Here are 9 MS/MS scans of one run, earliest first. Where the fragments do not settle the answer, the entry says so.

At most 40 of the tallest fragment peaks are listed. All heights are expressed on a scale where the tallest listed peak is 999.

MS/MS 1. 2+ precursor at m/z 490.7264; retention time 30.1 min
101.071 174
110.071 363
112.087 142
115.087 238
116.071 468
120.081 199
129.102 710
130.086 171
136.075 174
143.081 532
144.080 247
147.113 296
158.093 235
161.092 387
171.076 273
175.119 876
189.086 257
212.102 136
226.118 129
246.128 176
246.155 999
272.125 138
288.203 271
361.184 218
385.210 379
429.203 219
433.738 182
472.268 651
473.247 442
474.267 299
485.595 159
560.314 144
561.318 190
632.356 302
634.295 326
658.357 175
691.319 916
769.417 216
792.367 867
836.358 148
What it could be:
#1 STTGC[Carbamidomethyl]LN[Deamidated]AR | 0.99
Precursor neutral mass: 979.438 Da
Order not shown by the fragments: S1-T2
Peak assignments:
112.087,R-NH3 immonium
158.093,y1-NH3
161.092,a2
171.076,b2-H2O
175.119,y1
189.086,b2
246.155,y2
272.125,b3-H2O
361.184,y3
474.267,y4
634.295,y5
691.319,y6
792.367,y7

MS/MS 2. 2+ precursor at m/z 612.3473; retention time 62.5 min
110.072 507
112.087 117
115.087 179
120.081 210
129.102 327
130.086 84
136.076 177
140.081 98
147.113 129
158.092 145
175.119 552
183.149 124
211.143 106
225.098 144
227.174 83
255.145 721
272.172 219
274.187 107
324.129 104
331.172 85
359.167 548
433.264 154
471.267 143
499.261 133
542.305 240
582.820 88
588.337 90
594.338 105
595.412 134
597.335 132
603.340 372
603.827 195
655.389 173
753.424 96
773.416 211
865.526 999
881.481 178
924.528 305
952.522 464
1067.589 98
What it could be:
#1 [Formyl]-SSRPLLAAGAPR | 0.70
#2 S[Formyl]SRPLLAAGAPR | 0.10
#3 SS[Formyl]RPLLAAGAPR | 0.10
Too few site-determining ions to place the modification firmly.
Precursor neutral mass: 1222.680 Da
Peak assignments, assuming the first:
112.087,R-NH3 immonium
158.092,y1-NH3
175.119,y1
183.149,int(PL-CO)
211.143,int(PL)
227.174,int(LL)
255.145,y2-NH3
272.172,y2
331.172,a3
359.167,b3
433.264,y9(2+)
471.267,y5
542.305,y6
603.340,prec-H2O(2+)
603.827,prec-NH3(2+)
655.389,y7
753.424,b7
865.526,y9
881.481,b9
924.528,a10
952.522,b10

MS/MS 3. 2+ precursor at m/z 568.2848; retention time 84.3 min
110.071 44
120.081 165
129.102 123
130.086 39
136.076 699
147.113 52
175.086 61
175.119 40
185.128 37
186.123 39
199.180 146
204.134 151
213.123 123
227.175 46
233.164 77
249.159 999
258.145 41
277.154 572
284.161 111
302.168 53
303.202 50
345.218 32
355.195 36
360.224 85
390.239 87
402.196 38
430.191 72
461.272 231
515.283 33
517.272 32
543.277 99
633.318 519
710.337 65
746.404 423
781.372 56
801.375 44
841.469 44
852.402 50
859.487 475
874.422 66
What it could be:
#1 [Formyl]-ALAAAGYDVEK | 0.70
Precursor neutral mass: 1134.555 Da
Peak assignments:
129.102,y1-H2O
130.086,y1-NH3
136.076,Y immonium
147.113,y1
185.128,a2
213.123,b2
258.145,y2-H2O
284.161,b3
355.195,b4
710.337,y6
781.372,y7
852.402,y8

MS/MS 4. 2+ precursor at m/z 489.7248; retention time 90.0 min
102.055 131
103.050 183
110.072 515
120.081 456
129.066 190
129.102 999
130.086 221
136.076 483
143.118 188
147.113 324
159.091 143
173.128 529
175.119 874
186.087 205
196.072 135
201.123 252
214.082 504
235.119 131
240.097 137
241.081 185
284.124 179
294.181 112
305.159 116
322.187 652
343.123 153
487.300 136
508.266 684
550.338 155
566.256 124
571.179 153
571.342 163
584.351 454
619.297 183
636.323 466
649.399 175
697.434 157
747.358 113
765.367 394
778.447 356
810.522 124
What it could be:
#1 [Formyl]-GQEQWFR | 0.90
Precursor neutral mass: 977.435 Da
Order not shown by the fragments: G1-Q2
Peak assignments:
102.055,E immonium
120.081,F immonium
159.091,W immonium
175.119,y1
186.087,a2
196.072,b2-H2O
214.082,b2
305.159,y2-NH3
322.187,y2
343.123,b3
508.266,y3
619.297,y4-NH3
636.323,y4
747.358,y5-H2O
765.367,y5

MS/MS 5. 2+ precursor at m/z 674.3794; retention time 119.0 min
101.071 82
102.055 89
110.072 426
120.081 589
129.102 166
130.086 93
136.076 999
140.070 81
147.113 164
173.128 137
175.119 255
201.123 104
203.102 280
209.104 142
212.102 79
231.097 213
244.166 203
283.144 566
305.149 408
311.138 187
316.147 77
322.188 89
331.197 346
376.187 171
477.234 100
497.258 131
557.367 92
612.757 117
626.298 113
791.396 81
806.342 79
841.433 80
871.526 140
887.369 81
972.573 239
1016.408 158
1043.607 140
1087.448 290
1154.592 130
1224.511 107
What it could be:
#1 [Formyl]-YLATSQVLLSPK | 0.85
Precursor neutral mass: 1346.744 Da
Order not shown by the fragments: Y1-L2, S5-V7
Peak assignments:
101.071,Q immonium
129.102,y1-H2O
130.086,y1-NH3
136.076,Y immonium
147.113,y1
244.166,y2
305.149,b2
331.197,y3
376.187,b3
477.234,b4
557.367,y5
791.396,b7
871.526,y8
972.573,y9
1043.607,y10

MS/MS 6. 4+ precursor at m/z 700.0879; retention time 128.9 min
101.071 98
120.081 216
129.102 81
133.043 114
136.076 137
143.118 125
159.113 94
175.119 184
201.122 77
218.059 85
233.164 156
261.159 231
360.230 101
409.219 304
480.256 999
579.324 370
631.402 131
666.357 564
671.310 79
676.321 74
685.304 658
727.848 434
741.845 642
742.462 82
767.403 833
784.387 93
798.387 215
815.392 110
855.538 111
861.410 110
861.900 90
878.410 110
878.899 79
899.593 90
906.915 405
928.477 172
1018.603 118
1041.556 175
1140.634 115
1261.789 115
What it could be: unknown
Precursor neutral mass: 2796.322 Da

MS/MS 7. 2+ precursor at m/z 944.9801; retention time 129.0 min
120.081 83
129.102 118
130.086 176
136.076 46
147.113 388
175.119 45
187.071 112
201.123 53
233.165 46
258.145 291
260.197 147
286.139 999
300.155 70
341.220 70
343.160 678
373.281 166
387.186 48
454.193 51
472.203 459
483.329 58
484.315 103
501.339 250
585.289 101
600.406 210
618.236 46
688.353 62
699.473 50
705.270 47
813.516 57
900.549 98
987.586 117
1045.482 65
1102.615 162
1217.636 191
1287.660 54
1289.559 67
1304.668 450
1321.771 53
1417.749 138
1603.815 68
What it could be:
#1 [Formyl]-SAVGELSDDSSNVVQLIK | 0.85
Precursor neutral mass: 1887.946 Da
Order not shown by the fragments: S1-A2
Peak assignments:
129.102,y1-H2O
130.086,y1-NH3
147.113,y1
187.071,b2
201.123,int(LS)
258.145,a3
260.197,y2
286.139,b3
300.155,int(GEL)
341.220,int(VQL)
343.160,b4
373.281,y3
387.186,int(GELS)
454.193,b5-H2O
472.203,b5
483.329,y4-H2O
484.315,y4-NH3
501.339,y4
585.289,b6
600.406,y5
699.473,y6
813.516,y7
900.549,y8
987.586,y9
1102.615,y10
1217.636,y11
1289.559,b13
1304.668,y12
1417.749,y13
1603.815,y15

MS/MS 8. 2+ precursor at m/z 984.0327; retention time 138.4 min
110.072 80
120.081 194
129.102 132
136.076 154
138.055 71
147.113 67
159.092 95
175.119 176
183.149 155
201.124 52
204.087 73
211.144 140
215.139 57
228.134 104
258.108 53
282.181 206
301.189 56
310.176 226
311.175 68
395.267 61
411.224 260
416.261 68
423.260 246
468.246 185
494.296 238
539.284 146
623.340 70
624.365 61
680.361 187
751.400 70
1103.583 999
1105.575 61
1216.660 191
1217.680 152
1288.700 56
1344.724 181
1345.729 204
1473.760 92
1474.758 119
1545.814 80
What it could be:
#1 [Formyl]-IAPLAEGALPYNLAELQR | 0.90
Precursor neutral mass: 1966.051 Da
Order not shown by the fragments: I1-P3, P10-E15, L16-Q17
Peak assignments:
136.076,Y immonium
175.119,y1
183.149,int(PL-CO)
211.144,int(PL)
228.134,int(NL)
258.108,int(AEG)
282.181,a3
310.176,b3
395.267,a4
411.224,int(PLAE)
416.261,y3
423.260,b4
468.246,int(PLAEG)
494.296,b5
539.284,int(PLAEGA)
623.340,b6
680.361,b7
751.400,b8
1103.583,y9
1216.660,y10
1344.724,y12
1345.729,y12 M+1
1473.760,y13
1474.758,y13 M+1

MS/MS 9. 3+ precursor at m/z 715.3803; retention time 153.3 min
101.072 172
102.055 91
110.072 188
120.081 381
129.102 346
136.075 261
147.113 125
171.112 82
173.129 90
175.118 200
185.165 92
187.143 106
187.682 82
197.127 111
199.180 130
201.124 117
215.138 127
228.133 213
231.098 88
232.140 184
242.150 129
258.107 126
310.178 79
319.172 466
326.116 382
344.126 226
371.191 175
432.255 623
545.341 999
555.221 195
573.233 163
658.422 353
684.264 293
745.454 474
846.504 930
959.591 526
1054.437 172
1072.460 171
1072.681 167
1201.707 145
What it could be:
#1 C[Pyro-carbamidomethyl]TVQTEIQEIITSILLSGR | 0.70
Precursor neutral mass: 2143.119 Da
Peak assignments:
101.072,Q immonium
102.055,E immonium
173.129,int(TV-CO)
175.118,y1
187.143,int(IT-CO)
197.127,int(IT-H2O)
201.124,int(TV)
215.138,int(IT)
228.133,int(VQ)
231.098,int(TE)
232.140,y2
242.150,int(IQ)
258.107,int(QE)
319.172,y3
326.116,b3-H2O
344.126,b3
371.191,int(EIQ)
432.255,y4
545.341,y5
555.221,b5-H2O
573.233,b5
658.422,y6
684.264,b6-H2O
745.454,y7
846.504,y8
959.591,y9
1054.437,b9-H2O
1072.460,b9
1072.681,y10
1201.707,y11

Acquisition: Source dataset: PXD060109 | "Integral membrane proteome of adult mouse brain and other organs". Organism(s): Mus musculus. Sample details: genotype: wild type; material: spleen; extract: integral membrane fraction (carbonate-extracted); time: adult. Protease used: trypsin.